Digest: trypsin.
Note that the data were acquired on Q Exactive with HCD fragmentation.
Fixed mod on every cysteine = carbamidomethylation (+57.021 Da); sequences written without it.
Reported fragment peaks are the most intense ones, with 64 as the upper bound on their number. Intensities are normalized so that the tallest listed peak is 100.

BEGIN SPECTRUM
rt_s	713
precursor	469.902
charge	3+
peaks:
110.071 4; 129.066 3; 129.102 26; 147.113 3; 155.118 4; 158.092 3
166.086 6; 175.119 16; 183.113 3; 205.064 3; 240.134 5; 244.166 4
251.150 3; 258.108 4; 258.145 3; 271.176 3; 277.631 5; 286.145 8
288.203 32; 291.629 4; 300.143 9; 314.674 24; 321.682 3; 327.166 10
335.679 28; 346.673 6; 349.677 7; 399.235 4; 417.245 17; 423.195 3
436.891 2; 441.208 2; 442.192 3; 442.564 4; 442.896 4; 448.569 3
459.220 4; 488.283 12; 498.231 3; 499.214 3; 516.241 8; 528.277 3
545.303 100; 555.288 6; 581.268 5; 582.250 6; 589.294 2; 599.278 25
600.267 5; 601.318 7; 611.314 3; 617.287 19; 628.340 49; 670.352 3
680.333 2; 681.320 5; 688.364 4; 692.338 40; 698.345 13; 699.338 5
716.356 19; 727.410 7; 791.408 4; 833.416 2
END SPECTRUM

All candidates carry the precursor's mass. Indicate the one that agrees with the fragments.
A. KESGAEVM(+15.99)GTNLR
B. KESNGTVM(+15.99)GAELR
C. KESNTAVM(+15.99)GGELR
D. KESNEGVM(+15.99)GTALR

(B)

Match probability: 0.99
Fragment ions: 175.119 [y1], 288.203 [y2], 417.245 [y3], 488.283 [y4], 545.303 [y5], 692.338 [y6], 346.673 [y6 2+], 791.408 [y7], 258.145 [b2], 459.220 [b4], 516.241 [b5], 617.287 [b6], 716.356 [b7], 158.092 [y1-NH3], 271.176 [y2-NH3], 399.235 [y3-H2O], 528.277 [y5-NH3], 628.340 [y6-CH4SO], 314.674 [y6-CH4SO 2+], 727.410 [y7-CH4SO], 240.134 [b2-H2O], 327.166 [b3-H2O], 441.208 [b4-H2O], 442.192 [b4-NH3], 498.231 [b5-H2O], 499.214 [b5-NH3], 599.278 [b6-H2O], 600.267 [b6-NH3], 300.143 [b6-H2O 2+], 698.345 [b7-H2O], 349.677 [b7-H2O 2+], 423.195 [b8-H2O 2+], 589.294 [a6], 688.364 [a7], 448.569 [p-CH4SO 3+], 129.066 [int. GA], 205.064 [int. M(+15.99)G], 258.108 [int. GAE]